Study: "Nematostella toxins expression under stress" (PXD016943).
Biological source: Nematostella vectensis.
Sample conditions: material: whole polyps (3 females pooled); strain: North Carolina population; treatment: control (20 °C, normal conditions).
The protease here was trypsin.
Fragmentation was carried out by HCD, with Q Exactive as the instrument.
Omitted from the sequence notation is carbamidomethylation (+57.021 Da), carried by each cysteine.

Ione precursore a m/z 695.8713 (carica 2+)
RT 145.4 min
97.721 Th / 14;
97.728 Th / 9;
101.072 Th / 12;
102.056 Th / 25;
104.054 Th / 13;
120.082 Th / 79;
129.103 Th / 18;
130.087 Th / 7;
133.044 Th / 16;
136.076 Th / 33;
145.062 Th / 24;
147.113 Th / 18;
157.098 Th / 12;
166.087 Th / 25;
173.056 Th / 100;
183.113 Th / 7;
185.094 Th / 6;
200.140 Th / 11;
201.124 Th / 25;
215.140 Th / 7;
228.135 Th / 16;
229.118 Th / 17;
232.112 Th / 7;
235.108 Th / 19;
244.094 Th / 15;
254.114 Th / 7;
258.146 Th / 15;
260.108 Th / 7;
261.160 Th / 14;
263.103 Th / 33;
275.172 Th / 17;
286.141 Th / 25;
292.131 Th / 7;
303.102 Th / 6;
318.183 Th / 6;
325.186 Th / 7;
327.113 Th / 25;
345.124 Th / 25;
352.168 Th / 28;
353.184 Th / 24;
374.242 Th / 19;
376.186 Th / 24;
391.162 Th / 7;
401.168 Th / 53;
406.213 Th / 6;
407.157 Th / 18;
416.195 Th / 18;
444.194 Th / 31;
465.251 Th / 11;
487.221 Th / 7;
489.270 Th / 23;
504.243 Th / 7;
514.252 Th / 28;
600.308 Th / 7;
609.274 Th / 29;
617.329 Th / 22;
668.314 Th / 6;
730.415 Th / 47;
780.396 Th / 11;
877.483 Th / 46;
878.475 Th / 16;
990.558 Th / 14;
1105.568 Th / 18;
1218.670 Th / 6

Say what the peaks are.
  147.113 y1 +K
  275.172 y2 +Q
  374.242 y3 +V
  489.270 y4 +D
  617.329 y5 +Q
  730.415 y6 +L
  877.483 y7 +F
  990.558 y8 +L
  1218.670 y10 +LD
  173.056 b1 +[Carbamyl]-E
  286.141 b2 +L
  401.168 b3 +D
  514.252 b4 +L
  129.103 y1-H2O
  130.087 y1-NH3
  600.308 y5-NH3
  145.062 a1
  258.146 a2
  200.140 int VQ-CO
  201.124 int LD-CO
  228.135 int VQ
  229.118 int LD
  244.094 int QD
  261.160 int LF
  376.186 int DLF
  504.243 int FLQD
  101.072 immonium Q
  102.056 immonium E
  120.082 immonium F

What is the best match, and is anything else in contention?
[Carbamyl]-ELDLFLQDVQK
Match confidence: probable, 90%

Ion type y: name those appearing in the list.
y1, y2, y3, y4, y5, y6, y7, y8 and y10.